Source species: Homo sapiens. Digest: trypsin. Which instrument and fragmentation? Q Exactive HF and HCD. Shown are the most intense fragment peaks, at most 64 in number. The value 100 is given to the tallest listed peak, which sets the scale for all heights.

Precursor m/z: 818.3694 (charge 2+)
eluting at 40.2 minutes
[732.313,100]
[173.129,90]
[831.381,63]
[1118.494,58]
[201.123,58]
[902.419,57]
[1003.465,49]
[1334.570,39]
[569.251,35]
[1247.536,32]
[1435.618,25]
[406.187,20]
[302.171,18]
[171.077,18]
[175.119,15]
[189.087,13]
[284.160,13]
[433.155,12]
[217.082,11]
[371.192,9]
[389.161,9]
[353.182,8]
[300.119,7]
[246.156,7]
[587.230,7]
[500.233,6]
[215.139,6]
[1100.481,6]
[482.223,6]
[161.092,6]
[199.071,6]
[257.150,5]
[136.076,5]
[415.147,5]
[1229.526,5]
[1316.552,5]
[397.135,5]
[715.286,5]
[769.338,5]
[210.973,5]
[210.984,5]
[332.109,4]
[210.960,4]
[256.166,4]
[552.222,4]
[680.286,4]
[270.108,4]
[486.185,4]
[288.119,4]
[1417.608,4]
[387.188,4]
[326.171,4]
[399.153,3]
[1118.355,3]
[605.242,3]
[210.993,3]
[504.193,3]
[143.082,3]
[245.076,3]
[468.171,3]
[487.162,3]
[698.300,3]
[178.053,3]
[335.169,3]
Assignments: nothing assigned
Assignment: unidentified
Neutral mass: 1634.724 Da